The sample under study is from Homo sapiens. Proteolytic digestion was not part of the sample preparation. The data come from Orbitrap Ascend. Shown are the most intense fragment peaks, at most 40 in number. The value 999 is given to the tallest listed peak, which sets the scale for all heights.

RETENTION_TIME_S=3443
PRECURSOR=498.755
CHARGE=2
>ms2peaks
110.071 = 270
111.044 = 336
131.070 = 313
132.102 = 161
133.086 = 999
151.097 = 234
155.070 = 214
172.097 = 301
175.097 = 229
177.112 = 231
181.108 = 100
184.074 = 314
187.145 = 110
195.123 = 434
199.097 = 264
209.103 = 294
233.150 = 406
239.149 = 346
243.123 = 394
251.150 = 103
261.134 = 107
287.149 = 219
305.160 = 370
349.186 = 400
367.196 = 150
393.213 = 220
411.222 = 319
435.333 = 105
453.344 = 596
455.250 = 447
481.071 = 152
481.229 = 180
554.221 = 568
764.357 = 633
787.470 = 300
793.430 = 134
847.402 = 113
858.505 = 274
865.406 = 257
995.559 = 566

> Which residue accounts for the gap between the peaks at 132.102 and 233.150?
A gap of 101.048 fits threonine (T), residue mass 101.048.

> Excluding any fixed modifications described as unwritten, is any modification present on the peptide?
No, there is none to report.

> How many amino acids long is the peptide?
Length: 9 residues.

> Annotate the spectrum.
132.102 is y1+, 233.150 is y2+, 209.103 is b2+, 554.221 is b5+, 764.357 is b7+, 865.406 is b8+, 847.402 is b8-H2O+, 181.108 is a2+, 110.071 is H immonium

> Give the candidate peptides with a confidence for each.
1. AHSEEPLTI [confident, 99%]

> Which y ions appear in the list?
y1 and y2.

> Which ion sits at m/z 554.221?
m/z 554.221 is labelled b5+, which refers to the first 5 residues (AHSEE), charge 1+.

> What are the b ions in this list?
b2, b5, b7 and b8.